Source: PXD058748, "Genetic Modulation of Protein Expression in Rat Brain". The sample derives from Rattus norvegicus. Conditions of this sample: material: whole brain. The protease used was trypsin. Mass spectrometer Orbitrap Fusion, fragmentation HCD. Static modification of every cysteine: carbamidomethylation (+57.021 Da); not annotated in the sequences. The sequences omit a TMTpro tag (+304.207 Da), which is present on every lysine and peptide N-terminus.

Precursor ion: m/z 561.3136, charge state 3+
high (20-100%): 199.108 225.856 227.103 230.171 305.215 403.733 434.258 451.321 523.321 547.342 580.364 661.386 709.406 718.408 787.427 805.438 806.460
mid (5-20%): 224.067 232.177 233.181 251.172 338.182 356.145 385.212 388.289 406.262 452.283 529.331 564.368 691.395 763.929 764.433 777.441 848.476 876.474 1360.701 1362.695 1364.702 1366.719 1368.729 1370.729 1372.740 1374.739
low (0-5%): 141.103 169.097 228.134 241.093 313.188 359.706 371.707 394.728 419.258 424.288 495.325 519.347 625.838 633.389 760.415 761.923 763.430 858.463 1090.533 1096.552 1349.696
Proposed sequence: ELNGSAPEEK (99%)
Elemental formula: C60[13C]14H122N14[15N]4O25
Precursor error: +0.6 ppm
Share of listed intensity explained: 70%
Protein: Phospholipase A-2-activating protein (Plaa, P54319)
Residues: 557-566
Organism: Rattus norvegicus
Residues the ladder does not order: none
Annotation: 434.258 [b1]; 580.364 [y2]; 199.108 [int(PE-CO)]; 451.321 [y1]; 709.406 [y3]; 227.103 [int(PE)]; 547.342 [b2]; 806.460 [y4]; 805.438 [b5]; 305.215 [cleaved tag]; 718.408 [b4]; 787.427 [b5-H2O]; 661.386 [b3]; 403.733 [y4++]; 691.395 [y3-H2O]; 356.145 [int(PEE)]; 777.441 [a5]; 406.262 [a1]; 876.474 [b6]; 529.331 [b2-H2O]; 848.476 [a6]; 394.728 [y4-H2O++]; 858.463 [b6-H2O]; 519.347 [a2]; 228.134 [int(LN)]; 633.389 [a3]; 169.097 [int(AP)]; 141.103 [int(AP-CO)]